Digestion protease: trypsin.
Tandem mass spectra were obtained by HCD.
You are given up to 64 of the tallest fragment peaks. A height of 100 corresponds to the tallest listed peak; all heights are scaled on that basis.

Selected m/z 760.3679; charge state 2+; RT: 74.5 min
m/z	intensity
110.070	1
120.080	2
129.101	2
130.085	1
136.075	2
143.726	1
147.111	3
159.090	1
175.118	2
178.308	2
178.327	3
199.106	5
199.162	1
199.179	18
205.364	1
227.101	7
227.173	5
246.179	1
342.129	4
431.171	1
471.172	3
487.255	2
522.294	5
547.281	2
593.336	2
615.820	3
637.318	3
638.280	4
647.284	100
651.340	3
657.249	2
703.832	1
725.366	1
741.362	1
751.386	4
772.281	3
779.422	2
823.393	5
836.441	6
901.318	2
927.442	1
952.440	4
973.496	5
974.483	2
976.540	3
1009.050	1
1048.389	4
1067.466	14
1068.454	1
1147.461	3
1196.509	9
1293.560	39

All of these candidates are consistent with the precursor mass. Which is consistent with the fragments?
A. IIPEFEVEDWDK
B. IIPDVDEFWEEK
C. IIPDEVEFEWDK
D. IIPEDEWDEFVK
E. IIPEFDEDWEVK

IIPEDEWDEFVK, choice D. Compare the matched b and y ions: 7 for A, 6 for B, 7 for C, 12 for D and 8 for E.

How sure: 99%
Annotation: y10++ (647.284), y10 (1293.560), a2 (199.179), y8 (1067.466), y9 (1196.509), internal PE (227.101), y6 (823.393), b2 (227.173), y4 (522.294), internal PE-CO (199.106), y7 (952.440), y10-H2O++ (638.280), internal PED (342.129), internal PEDEWD (772.281), y1 (147.111), internal PEDE (471.172), y5 (637.318), imm F (120.080), y1-H2O (129.101), internal PEDEW (657.249), y1-NH3 (130.085), y2 (246.179), imm W (159.090), y11++ (703.832)